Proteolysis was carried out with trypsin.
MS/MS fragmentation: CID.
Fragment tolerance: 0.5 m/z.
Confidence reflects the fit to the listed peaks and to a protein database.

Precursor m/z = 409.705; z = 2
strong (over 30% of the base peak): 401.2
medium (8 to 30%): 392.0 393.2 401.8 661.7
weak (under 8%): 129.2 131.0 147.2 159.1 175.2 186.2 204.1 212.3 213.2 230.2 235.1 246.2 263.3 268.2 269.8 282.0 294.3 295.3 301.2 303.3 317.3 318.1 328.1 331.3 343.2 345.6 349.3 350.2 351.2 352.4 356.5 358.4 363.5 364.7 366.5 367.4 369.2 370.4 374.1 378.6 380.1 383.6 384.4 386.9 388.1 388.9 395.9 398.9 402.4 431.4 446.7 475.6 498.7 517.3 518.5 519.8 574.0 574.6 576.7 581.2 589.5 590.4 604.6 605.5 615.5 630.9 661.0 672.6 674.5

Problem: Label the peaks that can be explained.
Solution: prec-H2O 2+ 401.2; y6 589.5; y3 303.3; b4 388.1; y5 518.5; b2 230.2; y1-H2O 129.2; y1 147.2; y6 isotope 590.4

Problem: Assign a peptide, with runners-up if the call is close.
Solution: DNASQVGK, 0.99

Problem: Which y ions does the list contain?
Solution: y1, y3, y5 and y6.